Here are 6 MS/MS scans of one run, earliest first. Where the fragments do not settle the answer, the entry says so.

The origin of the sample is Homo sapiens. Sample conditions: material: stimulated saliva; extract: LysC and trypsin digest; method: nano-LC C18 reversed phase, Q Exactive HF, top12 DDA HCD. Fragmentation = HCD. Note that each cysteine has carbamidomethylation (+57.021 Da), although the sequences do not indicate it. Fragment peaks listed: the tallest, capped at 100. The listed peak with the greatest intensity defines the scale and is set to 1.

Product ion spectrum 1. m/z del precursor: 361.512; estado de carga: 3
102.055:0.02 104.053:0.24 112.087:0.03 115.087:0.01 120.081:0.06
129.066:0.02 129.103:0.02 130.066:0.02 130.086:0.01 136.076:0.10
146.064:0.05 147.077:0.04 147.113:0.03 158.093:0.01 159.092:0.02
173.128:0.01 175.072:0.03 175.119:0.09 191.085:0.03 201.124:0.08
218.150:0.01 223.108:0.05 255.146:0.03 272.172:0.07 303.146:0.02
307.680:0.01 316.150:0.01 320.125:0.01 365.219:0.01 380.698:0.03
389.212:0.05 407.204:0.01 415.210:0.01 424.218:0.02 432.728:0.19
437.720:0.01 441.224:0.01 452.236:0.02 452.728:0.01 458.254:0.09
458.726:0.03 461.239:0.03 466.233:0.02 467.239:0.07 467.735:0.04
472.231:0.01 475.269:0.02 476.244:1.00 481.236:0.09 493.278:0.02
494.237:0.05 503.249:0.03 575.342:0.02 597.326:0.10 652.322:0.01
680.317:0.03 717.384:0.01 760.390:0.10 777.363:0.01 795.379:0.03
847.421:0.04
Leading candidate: MSSYRWPR
Probability: 0.99
Molecular formula: C48H71N15O12S
Share of listed intensity explained: 74%
Order taken from the database: none
Fragment assignments: 175.119 (y1+) | 272.172 (y2+) | 458.254 (y3+) | 307.680 (y4++) | 389.212 (y5++) | 432.728 (y6++) | 476.244 (y7++) | 158.093 (y1-NH3+) | 255.146 (y2-NH3+) | 441.224 (y3-NH3+) | 597.326 (y4-NH3+) | 760.390 (y5-NH3+) | 380.698 (y5-NH3++) | 847.421 (y6-NH3+) | 424.218 (y6-NH3++) | 467.239 (y7-H2O++) | 467.735 (y7-NH3++) | 191.085 (a2+) | 147.077 (int(SS-CO)) | 175.072 (int(SS)) | 407.204 (int(SYR)) | 494.237 (int(SSYR)) | 104.053 (imm(M)) | 112.087 (imm(R-NH3)) | 136.076 (imm(Y)) | 159.092 (imm(W))

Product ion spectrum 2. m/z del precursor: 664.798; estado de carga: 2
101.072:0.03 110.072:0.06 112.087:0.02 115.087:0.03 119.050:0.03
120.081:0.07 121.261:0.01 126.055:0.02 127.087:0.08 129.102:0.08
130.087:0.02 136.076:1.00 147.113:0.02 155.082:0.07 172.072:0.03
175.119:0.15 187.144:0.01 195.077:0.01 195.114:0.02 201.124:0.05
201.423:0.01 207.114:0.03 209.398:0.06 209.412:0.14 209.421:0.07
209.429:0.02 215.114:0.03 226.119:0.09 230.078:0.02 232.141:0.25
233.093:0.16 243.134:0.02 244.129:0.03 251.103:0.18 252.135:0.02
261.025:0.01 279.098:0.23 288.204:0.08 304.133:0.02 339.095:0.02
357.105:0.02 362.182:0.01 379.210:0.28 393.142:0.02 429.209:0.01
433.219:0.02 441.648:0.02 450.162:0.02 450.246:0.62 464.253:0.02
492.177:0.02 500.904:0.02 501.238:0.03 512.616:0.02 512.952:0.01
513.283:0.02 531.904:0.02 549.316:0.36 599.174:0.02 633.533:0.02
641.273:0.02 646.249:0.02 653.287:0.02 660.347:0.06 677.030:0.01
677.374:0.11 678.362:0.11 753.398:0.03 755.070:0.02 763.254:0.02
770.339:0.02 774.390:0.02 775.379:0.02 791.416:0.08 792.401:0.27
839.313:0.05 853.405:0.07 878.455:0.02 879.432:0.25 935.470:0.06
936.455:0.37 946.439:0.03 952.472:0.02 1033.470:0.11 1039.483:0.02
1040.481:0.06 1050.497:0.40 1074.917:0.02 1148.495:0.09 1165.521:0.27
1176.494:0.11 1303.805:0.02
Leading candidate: YDNGSN[Deamidated]QVAFGR
Probability: 0.65
Close rivals: YDNGSNQ[Deamidated]VAFGR (0.35)
Fragment assignments, assuming the first: 175.119 (y1+) | 232.141 (y2+) | 379.210 (y3+) | 450.246 (y4+) | 549.316 (y5+) | 677.374 (y6+) | 792.401 (y7+) | 879.432 (y8+) | 936.455 (y9+) | 1050.497 (y10+) | 1165.521 (y11+) | 279.098 (b2+) | 393.142 (b3+) | 450.162 (b4+) | 215.114 (y2-NH3+) | 362.182 (y3-NH3+) | 433.219 (y4-NH3+) | 660.347 (y6-NH3+) | 775.379 (y7-NH3+) | 1033.470 (y10-NH3+) | 1148.495 (y11-NH3+) | 763.254 (b7-NH3+) | 251.103 (a2+) | 172.072 (int(NG)) | 230.078 (int(DN)) | 101.072 (imm(Q)) | 112.087 (imm(R-NH3)) | 120.081 (imm(F)) | 136.076 (imm(Y))

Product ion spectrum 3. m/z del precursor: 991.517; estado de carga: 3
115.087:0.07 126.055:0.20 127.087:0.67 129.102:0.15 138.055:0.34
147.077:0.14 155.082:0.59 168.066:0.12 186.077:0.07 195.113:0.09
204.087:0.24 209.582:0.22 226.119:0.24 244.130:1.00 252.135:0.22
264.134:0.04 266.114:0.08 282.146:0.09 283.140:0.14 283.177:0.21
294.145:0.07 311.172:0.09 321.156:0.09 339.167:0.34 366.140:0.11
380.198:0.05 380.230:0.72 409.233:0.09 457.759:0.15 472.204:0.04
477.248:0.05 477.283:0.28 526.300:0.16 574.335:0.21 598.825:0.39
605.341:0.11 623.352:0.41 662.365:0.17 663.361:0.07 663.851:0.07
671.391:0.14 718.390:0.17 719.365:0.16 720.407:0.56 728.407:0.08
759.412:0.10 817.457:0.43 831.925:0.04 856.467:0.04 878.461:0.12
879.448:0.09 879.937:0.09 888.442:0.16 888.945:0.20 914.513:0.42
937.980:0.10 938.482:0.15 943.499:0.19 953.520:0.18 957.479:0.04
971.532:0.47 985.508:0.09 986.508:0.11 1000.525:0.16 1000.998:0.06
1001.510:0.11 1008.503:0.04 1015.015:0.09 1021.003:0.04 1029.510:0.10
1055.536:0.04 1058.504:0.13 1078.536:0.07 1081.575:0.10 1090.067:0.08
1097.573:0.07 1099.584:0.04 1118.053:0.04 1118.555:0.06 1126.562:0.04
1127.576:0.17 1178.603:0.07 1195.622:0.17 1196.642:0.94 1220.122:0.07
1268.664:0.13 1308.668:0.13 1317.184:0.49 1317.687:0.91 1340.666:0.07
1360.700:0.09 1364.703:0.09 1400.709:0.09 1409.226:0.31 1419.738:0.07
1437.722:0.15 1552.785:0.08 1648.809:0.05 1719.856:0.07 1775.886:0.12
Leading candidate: PQGPPSPPGKPQGPPPQGGNQPQGPPPPPGK via the M+1 peak
Probability: 0.90
Molecular formula: C133H203N39O39
Share of listed intensity explained: 16%
Order taken from the database: S6-K10, P11-P15, P16-N20, P22-K31
Fragment assignments: 971.532 (y10+) | 1099.584 (y11+) | 1552.785 (y16+) | 1015.015 (y21++) | 1437.722 (y30++) | 226.119 (b2+) | 283.140 (b3+) | 380.198 (b4+) | 477.248 (b5+) | 943.499 (b10+) | 1419.738 (b15+) | 1000.998 (b21++) | 129.102 (y1-H2O+) | 283.177 (y3-H2O+) | 380.230 (y4-H2O+) | 1364.703 (y29-H2O++) | 266.114 (b3-NH3+) | 985.508 (p-NH3+++)

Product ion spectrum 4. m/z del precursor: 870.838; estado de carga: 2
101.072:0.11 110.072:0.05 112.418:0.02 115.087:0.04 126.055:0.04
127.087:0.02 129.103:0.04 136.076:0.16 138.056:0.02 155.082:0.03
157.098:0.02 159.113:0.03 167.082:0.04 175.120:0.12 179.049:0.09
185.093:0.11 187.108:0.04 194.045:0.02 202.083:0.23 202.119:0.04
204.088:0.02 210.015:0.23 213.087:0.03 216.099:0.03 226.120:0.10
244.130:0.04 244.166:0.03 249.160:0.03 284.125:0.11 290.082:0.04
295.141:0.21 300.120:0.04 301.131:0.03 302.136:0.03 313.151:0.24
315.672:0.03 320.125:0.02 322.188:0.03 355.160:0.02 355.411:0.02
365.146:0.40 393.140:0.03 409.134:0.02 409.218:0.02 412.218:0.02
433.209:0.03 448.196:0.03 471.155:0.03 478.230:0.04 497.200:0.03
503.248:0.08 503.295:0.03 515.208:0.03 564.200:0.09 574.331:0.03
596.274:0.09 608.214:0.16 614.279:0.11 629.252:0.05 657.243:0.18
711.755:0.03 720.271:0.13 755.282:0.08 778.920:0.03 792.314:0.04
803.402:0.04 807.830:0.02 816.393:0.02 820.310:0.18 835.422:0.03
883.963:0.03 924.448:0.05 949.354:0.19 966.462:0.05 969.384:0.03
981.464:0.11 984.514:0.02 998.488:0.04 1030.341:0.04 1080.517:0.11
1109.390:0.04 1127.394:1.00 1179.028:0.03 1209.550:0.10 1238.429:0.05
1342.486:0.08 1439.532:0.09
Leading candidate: VSDPSQPCDFHYEC
Probability: 0.99
Molecular formula: C73H101N19O27S2
Share of listed intensity explained: 52%
Order taken from the database: V1-S2, S5-Q6, C8-D9, Y12-E13
Fragment assignments: 179.049 (y1+) | 471.155 (y3+) | 608.214 (y4+) | 755.282 (y5+) | 1030.341 (y7+) | 1127.394 (y8+) | 564.200 (y8++) | 1342.486 (y10+) | 1439.532 (y11+) | 720.271 (y11++) | 187.108 (b2+) | 302.136 (b3+) | 614.279 (b6+) | 290.082 (y2-H2O+) | 1109.390 (y8-H2O+) | 1238.429 (y9-NH3+) | 711.755 (y11-NH3++) | 284.125 (b3-H2O+) | 596.274 (b6-H2O+) | 159.113 (a2+) | 295.141 (int(PSQ-H2O)) | 300.120 (int(SDP)) | 313.151 (int(PSQ)) | 448.196 (int(FHY)) | 657.243 (int(PCDFH)) | 820.310 (int(PCDFHY)) | 101.072 (imm(Q)) | 110.072 (imm(H)) | 136.076 (imm(Y))

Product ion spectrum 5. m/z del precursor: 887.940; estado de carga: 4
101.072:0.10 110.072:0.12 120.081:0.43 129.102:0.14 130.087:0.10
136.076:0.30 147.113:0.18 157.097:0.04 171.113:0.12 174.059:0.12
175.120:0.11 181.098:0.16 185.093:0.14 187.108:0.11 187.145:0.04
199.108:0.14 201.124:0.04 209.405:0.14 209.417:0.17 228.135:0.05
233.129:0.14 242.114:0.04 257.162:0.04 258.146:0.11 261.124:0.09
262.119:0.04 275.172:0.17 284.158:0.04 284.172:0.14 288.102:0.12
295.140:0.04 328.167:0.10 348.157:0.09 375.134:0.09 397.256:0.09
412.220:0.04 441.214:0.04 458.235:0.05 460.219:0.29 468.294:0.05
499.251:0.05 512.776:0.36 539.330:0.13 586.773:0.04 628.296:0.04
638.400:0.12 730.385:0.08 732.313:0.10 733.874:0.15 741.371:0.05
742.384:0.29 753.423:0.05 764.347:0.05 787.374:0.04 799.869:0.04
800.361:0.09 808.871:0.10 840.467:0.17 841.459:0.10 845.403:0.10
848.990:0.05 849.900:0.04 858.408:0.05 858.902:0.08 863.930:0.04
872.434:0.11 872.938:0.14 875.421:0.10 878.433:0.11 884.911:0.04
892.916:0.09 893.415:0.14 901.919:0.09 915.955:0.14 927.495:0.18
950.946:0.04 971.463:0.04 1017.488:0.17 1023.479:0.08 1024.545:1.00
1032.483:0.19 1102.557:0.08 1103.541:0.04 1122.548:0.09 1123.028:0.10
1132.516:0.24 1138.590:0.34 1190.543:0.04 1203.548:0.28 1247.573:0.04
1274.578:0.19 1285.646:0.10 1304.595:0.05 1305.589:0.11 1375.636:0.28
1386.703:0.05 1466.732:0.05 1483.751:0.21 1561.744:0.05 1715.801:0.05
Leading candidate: [Carbamyl]-EYVQTVKSSKGGPGSAVSPYPTFNPSSDVAALHK
Probability: 0.90
Molecular formula: C157H242N42O52
Share of listed intensity explained: 58%
Order taken from the database: E1-V17, P19-Y20
Fragment assignments: 147.113 (y1+) | 284.172 (y2+) | 397.256 (y3+) | 468.294 (y4+) | 539.330 (y5+) | 638.400 (y6+) | 753.423 (y7+) | 840.467 (y8+) | 927.495 (y9+) | 1024.545 (y10+) | 512.776 (y10++) | 1138.590 (y11+) | 1285.646 (y12+) | 1386.703 (y13+) | 1483.751 (y14+) | 742.384 (y14++) | 872.434 (y16++) | 915.955 (y17++) | 129.102 (y1-H2O+) | 130.087 (y1-NH3+) | 412.220 (y8-NH3++) | 1466.732 (y14-NH3+) | 733.874 (y14-NH3++) | 863.930 (y16-NH3++) | 157.097 (int(SP-CO)) | 171.113 (int(AV)) | 181.098 (int(PT-H2O)) | 185.093 (int(SP)) | 187.108 (int(VS)) | 199.108 (int(PT)) | 201.124 (int(TV)) | 228.135 (int(VQ)) | 233.129 (int(PY-CO)) | 242.114 (int(PGS)) | 258.146 (int(SAV)) | 261.124 (int(PY)) | 262.119 (int(FN)) | 348.157 (int(SPY)) | 460.219 (int(PTFN)) | 499.251 (int(PGSAVS)) | 101.072 (imm(Q)) | 110.072 (imm(H)) | 120.081 (imm(F)) | 136.076 (imm(Y)) | 872.938 (y16++ isotope)

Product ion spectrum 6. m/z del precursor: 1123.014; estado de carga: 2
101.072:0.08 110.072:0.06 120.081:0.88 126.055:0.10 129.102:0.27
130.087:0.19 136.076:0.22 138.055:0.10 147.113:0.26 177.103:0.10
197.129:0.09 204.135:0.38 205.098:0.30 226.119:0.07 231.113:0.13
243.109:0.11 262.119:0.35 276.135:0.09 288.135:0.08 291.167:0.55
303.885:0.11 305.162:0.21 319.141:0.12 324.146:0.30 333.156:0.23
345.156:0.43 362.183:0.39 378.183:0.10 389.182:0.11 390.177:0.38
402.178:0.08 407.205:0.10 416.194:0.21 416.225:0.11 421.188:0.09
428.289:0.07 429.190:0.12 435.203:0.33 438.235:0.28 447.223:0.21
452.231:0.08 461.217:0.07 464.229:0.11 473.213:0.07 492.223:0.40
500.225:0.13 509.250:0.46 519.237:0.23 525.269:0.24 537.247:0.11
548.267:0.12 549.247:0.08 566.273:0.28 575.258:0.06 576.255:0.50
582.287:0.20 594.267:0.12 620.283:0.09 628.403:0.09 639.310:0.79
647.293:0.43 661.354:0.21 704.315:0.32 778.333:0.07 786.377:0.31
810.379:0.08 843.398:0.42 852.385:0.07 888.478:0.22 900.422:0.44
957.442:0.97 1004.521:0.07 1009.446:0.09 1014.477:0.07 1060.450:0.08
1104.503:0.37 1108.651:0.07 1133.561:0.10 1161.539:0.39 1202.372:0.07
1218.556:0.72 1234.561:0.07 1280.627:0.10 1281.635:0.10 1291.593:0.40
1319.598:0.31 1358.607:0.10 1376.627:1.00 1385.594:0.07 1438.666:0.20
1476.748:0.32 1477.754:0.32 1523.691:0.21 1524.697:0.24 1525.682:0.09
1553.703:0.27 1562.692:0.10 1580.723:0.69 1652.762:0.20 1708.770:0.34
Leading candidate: FGAGGFGAGFGTGGFGGGFGGSFSGK
Probability: 0.99
Molecular formula: C104H137N27O30
Share of listed intensity explained: 66%
Order taken from the database: F1-G2
Fragment assignments: 147.113 (y1+) | 204.135 (y2+) | 291.167 (y3+) | 438.235 (y4+) | 525.269 (y5+) | 582.287 (y6+) | 639.310 (y7+) | 786.377 (y8+) | 843.398 (y9+) | 900.422 (y10+) | 957.442 (y11+) | 1104.503 (y12+) | 1161.539 (y13+) | 1218.556 (y14+) | 1319.598 (y15+) | 1376.627 (y16+) | 1523.691 (y17+) | 1580.723 (y18+) | 1708.770 (y20+) | 205.098 (b2+) | 276.135 (b3+) | 333.156 (b4+) | 390.177 (b5+) | 537.247 (b6+) | 594.267 (b7+) | 129.102 (y1-H2O+) | 130.087 (y1-NH3+) | 1358.607 (y16-H2O+) | 1562.692 (y18-H2O+) | 519.237 (b6-H2O+) | 576.255 (b7-H2O+) | 647.293 (b8-H2O+) | 704.315 (b9-H2O+) | 1009.446 (b12-H2O+) | 177.103 (a2+) | 305.162 (a4+) | 362.183 (a5+) | 509.250 (a6+) | 566.273 (a7+) | 243.109 (int(GAGG)) | 262.119 (int(GGF)) | 319.141 (int(GGFG)) | 120.081 (imm(F)) | 1524.697 (y17+ isotope)